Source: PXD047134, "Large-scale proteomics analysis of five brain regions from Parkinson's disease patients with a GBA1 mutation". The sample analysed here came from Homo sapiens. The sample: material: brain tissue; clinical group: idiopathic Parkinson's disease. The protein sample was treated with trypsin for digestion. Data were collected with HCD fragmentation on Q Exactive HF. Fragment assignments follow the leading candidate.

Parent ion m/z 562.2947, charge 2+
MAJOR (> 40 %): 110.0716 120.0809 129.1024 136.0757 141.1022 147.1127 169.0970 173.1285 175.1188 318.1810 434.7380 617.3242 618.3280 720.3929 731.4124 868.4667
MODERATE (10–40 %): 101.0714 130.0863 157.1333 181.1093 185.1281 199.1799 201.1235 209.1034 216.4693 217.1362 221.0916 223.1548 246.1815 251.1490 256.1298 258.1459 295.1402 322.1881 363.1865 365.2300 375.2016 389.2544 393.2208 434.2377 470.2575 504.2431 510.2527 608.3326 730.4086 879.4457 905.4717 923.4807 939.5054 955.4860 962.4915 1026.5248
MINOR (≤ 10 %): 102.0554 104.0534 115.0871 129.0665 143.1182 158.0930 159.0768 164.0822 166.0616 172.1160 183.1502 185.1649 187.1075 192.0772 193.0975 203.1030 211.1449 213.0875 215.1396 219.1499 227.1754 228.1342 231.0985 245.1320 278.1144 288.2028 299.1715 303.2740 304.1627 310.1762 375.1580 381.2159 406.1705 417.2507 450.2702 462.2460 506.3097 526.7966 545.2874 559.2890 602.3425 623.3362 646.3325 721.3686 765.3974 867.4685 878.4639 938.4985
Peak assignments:
* 136.0757 = Imm-Y
* 169.0970 = b2
* 141.1022 = a2
* 434.7380 = y7++
* 868.4667 = y7
* 129.1024 = y1-H2O
* 147.1127 = y1
* 955.4860 = y8
* 256.1298 = b3
* 130.0863 = y1-NH3
* 1026.5248 = y9
* 608.3326 = y5
* 310.1762 = y2
* 559.2890 = int(PYNLA)
* 228.1342 = a3
* 381.2159 = y3
* 299.1715 = int(NLA)
Proposed peptide: PASPYNLAYK
Confidence: very strong, 99%
Lower-ranked matches: none found
Modifications: none
Molecular formula: C53H78N12O15
Precursor error: +3.5 ppm
Explained intensity: 29%
Bonds covered: 7 of 9
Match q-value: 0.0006
Source protein: Renin receptor (ATP6AP2, O75787)
Location: 289-298
Taxon: Homo sapiens
Precursor neutral mass: 1122.575 Da
Residues the ladder does not order: P4-Y5, N6-L7